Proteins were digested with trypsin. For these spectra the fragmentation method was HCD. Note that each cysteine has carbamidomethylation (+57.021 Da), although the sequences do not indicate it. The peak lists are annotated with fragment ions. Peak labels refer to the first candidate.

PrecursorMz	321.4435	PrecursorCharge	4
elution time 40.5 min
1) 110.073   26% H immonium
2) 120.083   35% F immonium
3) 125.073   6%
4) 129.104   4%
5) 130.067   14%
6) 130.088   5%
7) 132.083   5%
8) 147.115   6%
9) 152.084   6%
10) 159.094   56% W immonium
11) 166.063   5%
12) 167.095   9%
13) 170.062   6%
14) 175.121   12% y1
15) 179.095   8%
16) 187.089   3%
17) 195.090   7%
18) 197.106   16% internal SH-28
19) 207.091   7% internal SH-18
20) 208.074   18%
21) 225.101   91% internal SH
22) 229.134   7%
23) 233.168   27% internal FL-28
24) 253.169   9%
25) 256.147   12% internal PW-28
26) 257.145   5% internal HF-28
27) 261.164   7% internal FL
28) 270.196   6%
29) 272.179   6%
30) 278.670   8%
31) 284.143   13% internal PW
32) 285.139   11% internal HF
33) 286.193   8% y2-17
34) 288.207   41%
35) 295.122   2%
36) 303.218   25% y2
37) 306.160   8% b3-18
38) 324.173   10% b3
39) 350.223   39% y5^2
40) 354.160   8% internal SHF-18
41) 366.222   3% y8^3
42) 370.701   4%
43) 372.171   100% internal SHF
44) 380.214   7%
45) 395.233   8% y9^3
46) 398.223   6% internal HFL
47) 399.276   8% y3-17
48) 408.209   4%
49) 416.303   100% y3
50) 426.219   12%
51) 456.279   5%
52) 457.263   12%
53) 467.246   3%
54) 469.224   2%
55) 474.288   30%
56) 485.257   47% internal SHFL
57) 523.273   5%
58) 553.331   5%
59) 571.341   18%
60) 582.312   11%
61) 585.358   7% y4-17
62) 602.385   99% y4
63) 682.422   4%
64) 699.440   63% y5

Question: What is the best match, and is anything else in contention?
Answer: {"VSHFLPWIKR": "99%"}

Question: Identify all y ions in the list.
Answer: y1, y2, y3, y4, y5, y8 and y9.

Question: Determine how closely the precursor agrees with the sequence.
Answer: +8.0 ppm, based on a calculated m/z of 321.4409.